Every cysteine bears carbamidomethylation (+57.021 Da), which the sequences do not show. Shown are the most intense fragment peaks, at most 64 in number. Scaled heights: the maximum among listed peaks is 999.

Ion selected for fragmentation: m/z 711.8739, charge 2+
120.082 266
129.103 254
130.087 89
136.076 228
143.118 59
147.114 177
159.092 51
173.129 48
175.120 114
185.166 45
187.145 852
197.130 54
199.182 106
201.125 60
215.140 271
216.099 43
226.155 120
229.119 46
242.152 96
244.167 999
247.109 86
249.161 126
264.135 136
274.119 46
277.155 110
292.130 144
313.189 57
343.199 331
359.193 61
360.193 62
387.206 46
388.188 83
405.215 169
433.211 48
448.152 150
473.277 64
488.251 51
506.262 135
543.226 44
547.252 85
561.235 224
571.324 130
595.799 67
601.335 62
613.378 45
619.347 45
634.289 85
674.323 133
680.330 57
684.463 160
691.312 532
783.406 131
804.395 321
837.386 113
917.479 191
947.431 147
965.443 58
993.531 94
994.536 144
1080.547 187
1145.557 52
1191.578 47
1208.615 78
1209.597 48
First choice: TIQYLIGSGMDPK 99%
Formula: C63H103N15O20S
Calculated mass: 1421.7225 Da
Mass error: +7.6 ppm
Bond coverage: 10 of 12
Measured neutral mass: 1421.733 Da
Annotation:
129.103 → y1-H2O
130.087 → y1-NH3
136.076 → Y immonium
147.114 → y1
187.145 → a2
197.130 → b2-H2O
215.140 → b2
226.155 → y2-H2O
242.152 → internal IQ
244.167 → y2
249.161 → internal YL-CO
264.135 → internal QY-CO
277.155 → internal YL
292.130 → internal QY
343.199 → b3
359.193 → y3
405.215 → internal IQY
488.251 → b4-H2O
506.262 → b4
547.252 → y5
595.799 → y11-H2O²⁺
601.335 → b5-H2O
619.347 → b5
634.289 → y6
691.312 → y7
804.395 → y8
917.479 → y9
1080.547 → y10
1191.578 → y11-NH3
1208.615 → y11

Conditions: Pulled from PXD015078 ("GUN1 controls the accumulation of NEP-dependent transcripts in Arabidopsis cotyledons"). The sample was obtained from Arabidopsis thaliana. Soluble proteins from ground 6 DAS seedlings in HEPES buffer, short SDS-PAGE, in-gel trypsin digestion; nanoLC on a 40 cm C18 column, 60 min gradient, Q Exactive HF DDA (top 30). Experimental condition: strain: Col-0; genotype: wild type; material: seedlings (cotyledons); treatment: lincomycin; time: 6 days after sowing; extract: soluble protein fraction. Digestion: trypsin.